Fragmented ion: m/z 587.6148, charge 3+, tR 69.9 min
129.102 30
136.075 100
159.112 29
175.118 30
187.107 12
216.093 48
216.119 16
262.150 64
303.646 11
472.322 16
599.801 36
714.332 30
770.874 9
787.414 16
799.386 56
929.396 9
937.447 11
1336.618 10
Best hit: YGINDIRGFYQGDSR
Match confidence: 99%
PTMs: none; Formula: C77H113N23O25; Theoretical neutral mass: 1759.8278 Da; Error: -3.0 ppm; Species: Streptococcus mutans; Order not shown by the fragments: N4-D5, I6-R7, G8-D13
Annotation:
129.102 30 ?
136.075 100 Y immonium
159.112 29 ?
175.118 30 y1
187.107 12 ?
216.093 48 ?
216.119 16 ?
262.150 64 y2
303.646 11 ?
472.322 16 ?
599.801 36 y10^2
714.332 30 y12^2
770.874 9 y13^2
787.414 16 ?
799.386 56 y14^2
929.396 9 y8
937.447 11 ?
1336.618 10 ?

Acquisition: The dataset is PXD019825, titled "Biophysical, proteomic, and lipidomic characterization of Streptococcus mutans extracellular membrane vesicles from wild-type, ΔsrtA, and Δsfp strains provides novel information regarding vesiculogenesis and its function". Sample species: Streptococcus mutans serotype C. Experimental condition: material: cytoplasmic membrane; medium: Terleckyj defined medium; genotype: sfp deletion. Digestion of the proteins employed trypsin. The mass spectrometer was Q Exactive HF.